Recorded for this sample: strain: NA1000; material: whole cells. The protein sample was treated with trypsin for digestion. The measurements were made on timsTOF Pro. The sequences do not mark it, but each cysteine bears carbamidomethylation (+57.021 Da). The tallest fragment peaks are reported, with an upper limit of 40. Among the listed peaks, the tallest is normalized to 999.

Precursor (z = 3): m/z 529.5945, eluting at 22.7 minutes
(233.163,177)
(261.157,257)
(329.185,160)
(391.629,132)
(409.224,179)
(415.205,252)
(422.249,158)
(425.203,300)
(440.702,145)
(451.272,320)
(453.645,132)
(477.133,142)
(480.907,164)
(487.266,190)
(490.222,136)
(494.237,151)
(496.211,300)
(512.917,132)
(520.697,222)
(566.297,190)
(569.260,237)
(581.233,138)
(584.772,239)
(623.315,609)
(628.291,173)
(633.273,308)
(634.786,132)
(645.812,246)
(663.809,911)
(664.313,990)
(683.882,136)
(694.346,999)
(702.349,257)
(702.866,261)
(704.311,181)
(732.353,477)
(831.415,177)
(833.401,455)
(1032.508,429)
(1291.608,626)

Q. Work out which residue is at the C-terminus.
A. R, arginine.

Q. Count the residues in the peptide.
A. Residues: 14.

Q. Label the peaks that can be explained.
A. 451.272 = y3; 566.297 = y4; 623.315 = y5; 694.346 = y6; 831.415 = y7; 584.772 = y10(2+); 628.291 = y11(2+); 663.809 = y12(2+); 261.157 = b2; 233.163 = a2; 664.313 = y12(2+) M+1

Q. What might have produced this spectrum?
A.
#1 FIASHEAHAGDLYR	firm, 99%

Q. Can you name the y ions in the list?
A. y3, y4, y5, y6, y7, y10, y11 and y12.

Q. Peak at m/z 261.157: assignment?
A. m/z 261.157, ion b2, the first 2 residues (FI), charge 1+.

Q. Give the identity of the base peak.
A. m/z 694.346 is labelled y6, which refers to the last 6 residues (AGDLYR), charge 1+.

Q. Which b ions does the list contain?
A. b2.